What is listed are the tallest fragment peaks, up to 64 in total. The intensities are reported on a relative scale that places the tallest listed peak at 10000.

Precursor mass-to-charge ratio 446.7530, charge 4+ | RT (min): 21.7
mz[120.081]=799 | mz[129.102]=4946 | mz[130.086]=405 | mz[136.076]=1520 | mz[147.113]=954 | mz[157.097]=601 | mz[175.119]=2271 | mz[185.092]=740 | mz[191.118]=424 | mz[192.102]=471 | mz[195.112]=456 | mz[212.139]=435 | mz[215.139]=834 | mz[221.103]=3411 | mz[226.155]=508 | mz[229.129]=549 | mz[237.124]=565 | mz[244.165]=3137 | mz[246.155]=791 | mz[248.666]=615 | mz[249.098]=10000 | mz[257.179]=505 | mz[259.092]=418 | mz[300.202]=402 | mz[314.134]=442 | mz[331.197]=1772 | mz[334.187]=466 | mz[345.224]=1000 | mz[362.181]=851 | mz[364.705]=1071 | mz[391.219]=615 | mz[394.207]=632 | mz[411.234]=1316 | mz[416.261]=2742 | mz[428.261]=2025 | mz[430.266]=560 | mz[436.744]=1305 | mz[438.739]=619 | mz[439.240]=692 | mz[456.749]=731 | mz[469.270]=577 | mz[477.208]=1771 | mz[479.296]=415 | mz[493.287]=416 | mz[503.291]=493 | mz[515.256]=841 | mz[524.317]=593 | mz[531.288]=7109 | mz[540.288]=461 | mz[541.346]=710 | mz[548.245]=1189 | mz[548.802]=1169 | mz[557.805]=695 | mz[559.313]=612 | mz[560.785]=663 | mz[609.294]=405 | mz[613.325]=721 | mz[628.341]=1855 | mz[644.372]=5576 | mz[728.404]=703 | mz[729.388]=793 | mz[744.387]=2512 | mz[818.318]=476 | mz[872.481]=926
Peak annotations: 129.102 is y1-H2O; 130.086 is y1-NH3; 147.113 is y1; 157.097 is y3-H2O++; 226.155 is y2-H2O; 244.165 is y2; 300.202 is b2; 331.197 is y3; 411.234 is b3-NH3; 428.261 is b3; 430.266 is y4; 436.744 is y8++; 493.287 is y9++; 524.317 is b4-NH3; 541.346 is b4; 548.802 is y10-H2O++; 557.805 is y10++; 559.313 is y5; 613.325 is y11-H2O++; 744.387 is y7; 872.481 is y8
Leading candidate: [Carbamyl]-KKQIEELKGQEVSPK
ID confidence: 0.99
Modifications: carbamylation on the N-terminus | Calculated mass: 1782.9840 Da | Matched intensity: 31% | Bond coverage: 12 of 14 | Neutral mass: 1782.983 Da

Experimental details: This sample is of Homo sapiens origin. Recorded for this sample: clinical group: histologically normal; time: fetal; material: testis; extract: basic reversed-phase peptide fractionation; method: basic reversed-phase fractionation, LTQ Orbitrap Elite; fraction: 11. The enzyme used for digestion was trypsin. Peptide fragmentation: HCD.